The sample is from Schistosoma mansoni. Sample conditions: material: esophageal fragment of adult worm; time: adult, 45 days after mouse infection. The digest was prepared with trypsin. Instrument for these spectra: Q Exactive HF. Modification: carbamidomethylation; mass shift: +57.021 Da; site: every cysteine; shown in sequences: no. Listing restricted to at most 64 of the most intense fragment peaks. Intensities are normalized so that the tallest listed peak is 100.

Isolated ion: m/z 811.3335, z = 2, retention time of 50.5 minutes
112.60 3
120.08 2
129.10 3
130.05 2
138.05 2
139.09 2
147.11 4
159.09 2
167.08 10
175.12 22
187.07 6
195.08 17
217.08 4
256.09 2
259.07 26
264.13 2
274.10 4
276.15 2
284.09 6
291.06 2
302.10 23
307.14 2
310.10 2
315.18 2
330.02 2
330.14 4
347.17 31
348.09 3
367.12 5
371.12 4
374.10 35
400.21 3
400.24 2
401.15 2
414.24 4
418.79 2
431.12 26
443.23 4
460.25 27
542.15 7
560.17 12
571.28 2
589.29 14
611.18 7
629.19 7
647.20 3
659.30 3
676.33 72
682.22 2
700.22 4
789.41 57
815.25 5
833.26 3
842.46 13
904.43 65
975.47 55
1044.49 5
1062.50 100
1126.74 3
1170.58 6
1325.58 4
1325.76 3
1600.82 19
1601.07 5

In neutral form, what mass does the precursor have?
1620.652 Da, obtained as 2 × (m/z − 1.00728).

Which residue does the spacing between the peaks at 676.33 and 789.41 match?
Observed difference: 113.08. Matching residue: leucine or isoleucine (L/I). Residue mass: 113.08.

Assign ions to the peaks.
175.12 -> y(1); 347.17 -> y(3); 460.25 -> y(4); 589.29 -> y(5); 676.33 -> y(6); 789.41 -> y(7); 904.43 -> y(8); 975.47 -> y(9); 1062.50 -> y(10); 259.07 -> b(2); 374.10 -> b(3); 431.12 -> b(4); 560.17 -> b(5); 647.20 -> b(6); 833.26 -> b(8); 330.14 -> y(3)-NH3; 443.23 -> y(4)-NH3; 571.28 -> y(5)-H2O; 659.30 -> y(6)-NH3; 1044.49 -> y(10)-H2O; 195.08 -> b(2)-CH4SO; 310.10 -> b(3)-CH4SO; 367.12 -> b(4)-CH4SO; 542.15 -> b(5)-H2O; 629.19 -> b(6)-H2O; 700.22 -> b(7)-H2O; 815.25 -> b(8)-H2O; 187.07 -> int. GE; 217.08 -> int. ES; 256.09 -> int. GES-H2O; 274.10 -> int. GES; 284.09 -> int. DGE-H2O; 302.10 -> int. DGE

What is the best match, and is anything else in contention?
* [-17.0265]-QM[+15.9949]DGESADISEIGDR (99%)

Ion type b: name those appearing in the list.
b2, b3, b4, b5, b6 and b8.

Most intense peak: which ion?
m/z 1062.50 is due to y(10), that is, the last 10 residues (SADISEIGDR), charge 1+.

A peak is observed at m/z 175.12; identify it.
What appears at m/z 175.12 is y(1), namely the last residue (R), charge 1+.